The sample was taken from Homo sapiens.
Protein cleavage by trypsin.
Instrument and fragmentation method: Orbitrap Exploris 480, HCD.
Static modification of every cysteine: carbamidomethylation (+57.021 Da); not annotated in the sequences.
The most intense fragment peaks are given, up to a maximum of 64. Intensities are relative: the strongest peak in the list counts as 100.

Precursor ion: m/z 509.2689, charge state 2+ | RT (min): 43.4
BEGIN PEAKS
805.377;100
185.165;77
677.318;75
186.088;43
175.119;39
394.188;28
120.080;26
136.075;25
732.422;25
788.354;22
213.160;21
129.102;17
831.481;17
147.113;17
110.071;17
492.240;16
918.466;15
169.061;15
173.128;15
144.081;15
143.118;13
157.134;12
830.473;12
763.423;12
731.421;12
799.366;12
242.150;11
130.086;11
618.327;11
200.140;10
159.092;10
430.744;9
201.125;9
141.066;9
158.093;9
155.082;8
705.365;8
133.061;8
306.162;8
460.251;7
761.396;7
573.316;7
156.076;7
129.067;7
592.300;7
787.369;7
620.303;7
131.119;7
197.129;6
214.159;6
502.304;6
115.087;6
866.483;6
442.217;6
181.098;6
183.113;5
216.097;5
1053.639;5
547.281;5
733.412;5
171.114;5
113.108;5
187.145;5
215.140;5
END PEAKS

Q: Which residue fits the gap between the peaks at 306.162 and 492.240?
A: Delta = 186.078; match: tryptophan (W) (residue mass 186.079).

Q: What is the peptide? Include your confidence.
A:
- VLQGQWMR 99%

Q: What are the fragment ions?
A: y1 +R = 175.119 | y2 +M = 306.162 | y3 +W = 492.240 | y4 +Q = 620.303 | y5 +G = 677.318 | y6 +Q = 805.377 | y7 +L = 918.466 | b2 +VL = 213.160 | y1-NH3 = 158.093 | y6-NH3 = 788.354 | a2 = 185.165 | int QG = 186.088 | int LQ = 242.150 | immonium W = 159.092

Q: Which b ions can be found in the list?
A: b2.